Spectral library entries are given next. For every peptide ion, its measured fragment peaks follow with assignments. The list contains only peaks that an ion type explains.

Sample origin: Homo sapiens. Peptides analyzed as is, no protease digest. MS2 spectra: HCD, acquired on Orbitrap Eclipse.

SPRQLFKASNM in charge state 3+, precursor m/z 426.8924
mz=104.053, rel=36, label=imm M
mz=120.081, rel=95, label=imm F
mz=150.058, rel=40, label=y_1
mz=157.097, rel=14, label=a_2
mz=341.195, rel=13, label=b_3
mz=455.768, rel=51, label=b_8-H2O(2+)
mz=464.773, rel=31, label=b_8(2+)
mz=469.253, rel=40, label=b_4
mz=508.289, rel=16, label=b_9(2+)
mz=554.343, rel=23, label=a_5
mz=582.337, rel=43, label=b_5
mz=680.308, rel=12, label=y_6-NH3
mz=701.411, rel=39, label=a_6
mz=729.406, rel=100, label=b_6
mz=857.500, rel=19, label=b_7
Estimated probability: 99%